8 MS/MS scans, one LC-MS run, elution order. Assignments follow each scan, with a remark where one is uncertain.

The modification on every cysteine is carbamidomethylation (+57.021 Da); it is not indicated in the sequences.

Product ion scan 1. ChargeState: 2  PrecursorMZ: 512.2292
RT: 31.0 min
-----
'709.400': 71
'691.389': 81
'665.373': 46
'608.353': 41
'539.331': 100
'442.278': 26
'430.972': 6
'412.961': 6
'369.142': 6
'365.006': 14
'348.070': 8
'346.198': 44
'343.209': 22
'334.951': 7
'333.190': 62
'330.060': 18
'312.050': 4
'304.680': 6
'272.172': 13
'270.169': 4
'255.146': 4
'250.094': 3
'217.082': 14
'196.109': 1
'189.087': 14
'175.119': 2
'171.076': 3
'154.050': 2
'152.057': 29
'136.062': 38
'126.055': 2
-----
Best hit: SETS(+79.97)PVAPR, 0.99
Fragment matches:
y1+: 175.119
a2+: 189.087
b2+: 217.082
y2-NH3+: 255.146
y5++: 270.169
y2+: 272.172
y6-H3PO4++: 304.680
y3+: 343.209
y4+: 442.278
y5+: 539.331
y6-H3PO4+: 608.353
y7-H3PO4+: 709.400

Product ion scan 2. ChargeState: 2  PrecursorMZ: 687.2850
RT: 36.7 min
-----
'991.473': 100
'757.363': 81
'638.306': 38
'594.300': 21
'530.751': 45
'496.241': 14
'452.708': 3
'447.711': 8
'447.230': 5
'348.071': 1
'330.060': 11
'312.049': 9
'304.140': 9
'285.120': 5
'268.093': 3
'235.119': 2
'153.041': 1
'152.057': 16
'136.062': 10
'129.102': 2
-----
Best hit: SQS(+79.97)PHYFQSGR, 0.95
Fragment matches:
PH internal: 235.119
b3-H3PO4+: 285.120
y4+: 447.230
y7++: 447.711
y8++: 496.241
y9-H3PO4++: 530.751
y5+: 594.300
y6+: 757.363
y8+: 991.473

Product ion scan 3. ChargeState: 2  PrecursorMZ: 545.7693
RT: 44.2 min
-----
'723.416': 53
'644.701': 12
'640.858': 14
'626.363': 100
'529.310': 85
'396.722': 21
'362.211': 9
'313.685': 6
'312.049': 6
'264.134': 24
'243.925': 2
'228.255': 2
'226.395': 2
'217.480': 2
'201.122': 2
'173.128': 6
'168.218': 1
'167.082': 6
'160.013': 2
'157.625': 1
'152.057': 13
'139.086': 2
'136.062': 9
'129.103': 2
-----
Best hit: TVS(+79.97)PPPGISR, 0.90
Fragment matches:
a2+: 173.128
b2+: 201.122
y6++: 313.685
y7++: 362.211
y8-H3PO4++: 396.722
y5+: 529.310
y6+: 626.363
y7+: 723.416

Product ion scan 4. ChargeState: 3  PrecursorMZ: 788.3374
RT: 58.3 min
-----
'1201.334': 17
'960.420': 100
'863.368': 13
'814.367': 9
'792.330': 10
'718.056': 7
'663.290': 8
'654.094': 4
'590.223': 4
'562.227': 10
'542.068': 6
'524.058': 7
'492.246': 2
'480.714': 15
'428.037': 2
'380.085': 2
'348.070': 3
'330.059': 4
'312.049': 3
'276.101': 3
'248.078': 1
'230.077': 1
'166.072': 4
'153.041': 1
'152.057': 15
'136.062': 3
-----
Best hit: DNLGNSNVPDS(+79.97)PIPAECEAAGR, 0.90
Fragment matches:
b2+: 230.077
PDS(+79.97) internal: 380.085
y9++: 480.714
PDS(+79.97)PI internal: 590.223
y6+: 663.290
y7+: 792.330
b8+: 814.367
y8+: 863.368
y9+: 960.420

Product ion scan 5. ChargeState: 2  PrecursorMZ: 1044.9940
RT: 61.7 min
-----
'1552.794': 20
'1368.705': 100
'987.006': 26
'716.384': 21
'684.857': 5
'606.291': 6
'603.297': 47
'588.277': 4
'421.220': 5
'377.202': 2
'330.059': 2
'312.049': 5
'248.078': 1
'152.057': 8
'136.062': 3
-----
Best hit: QQLS(+79.97)PSPGQEAGILPETEK, 0.85
Fragment matches:
y3+: 377.202
y5+: 603.297
y13++: 684.857
y6+: 716.384
y13+: 1368.705
y15+: 1552.794

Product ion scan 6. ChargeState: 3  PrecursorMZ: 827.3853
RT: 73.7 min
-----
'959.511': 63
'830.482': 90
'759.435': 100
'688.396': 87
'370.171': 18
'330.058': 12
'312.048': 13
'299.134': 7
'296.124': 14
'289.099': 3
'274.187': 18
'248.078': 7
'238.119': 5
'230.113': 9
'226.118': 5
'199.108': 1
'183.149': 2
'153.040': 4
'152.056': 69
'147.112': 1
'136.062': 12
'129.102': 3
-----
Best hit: S(+79.97)PESSIKIPEEEDEAASVLDVR, 0.75; or SPESS(+79.97)IKIPEEEDEAASVLDVR, 0.05; or SPES(+79.97)SIKIPEEEDEAASVLDVR, 0.05
The peaks do not settle the modification site.
Fragment matches (best match):
AAS internal: 230.113
y2+: 274.187
b3-H3PO4+: 296.124
y6+: 688.396
y7+: 759.435
y8+: 830.482
y9+: 959.511

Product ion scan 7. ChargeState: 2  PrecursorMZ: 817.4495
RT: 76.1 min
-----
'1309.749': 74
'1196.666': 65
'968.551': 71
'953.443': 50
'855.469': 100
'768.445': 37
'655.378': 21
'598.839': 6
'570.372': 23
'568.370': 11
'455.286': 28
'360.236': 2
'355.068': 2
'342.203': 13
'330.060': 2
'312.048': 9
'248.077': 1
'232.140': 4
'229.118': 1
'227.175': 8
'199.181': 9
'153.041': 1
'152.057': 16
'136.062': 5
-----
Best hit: IILDLISES(+79.97)PIKGR, 0.98
Fragment matches:
a2+: 199.181
b2+: 227.175
LD internal: 229.118
y2+: 232.140
ILD internal: 342.203
y3+: 360.236
b4+: 455.286
b5+: 568.370
y5+: 570.372
y11-H3PO4++: 598.839
y12-H3PO4++: 655.378
y8-H3PO4+: 855.469
y8+: 953.443
y9-H3PO4+: 968.551
y11-H3PO4+: 1196.666
y12-H3PO4+: 1309.749

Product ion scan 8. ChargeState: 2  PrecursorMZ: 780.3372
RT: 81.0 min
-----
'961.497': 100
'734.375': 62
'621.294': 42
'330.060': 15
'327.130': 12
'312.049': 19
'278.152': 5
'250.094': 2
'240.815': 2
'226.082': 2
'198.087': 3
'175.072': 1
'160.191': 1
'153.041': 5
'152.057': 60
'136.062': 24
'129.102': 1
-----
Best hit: SSS(+79.97)QENLLDEVMK, 0.75; or SS(+79.97)SQENLLDEVMK, 0.05; or S(+79.97)SSQENLLDEVMK, 0.05
The peaks do not settle the modification site.
Fragment matches (best match):
y1-H2O+: 129.102
b2+: 175.072
y2+: 278.152
y5+: 621.294
y6+: 734.375
y8+: 961.497

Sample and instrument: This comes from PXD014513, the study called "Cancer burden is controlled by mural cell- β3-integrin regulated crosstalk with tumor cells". Sample origin: Mus musculus. The sample: extract: TiO2 phosphopeptide enrichment. The sample was digested using trypsin. Instrument | Q Exactive Plus.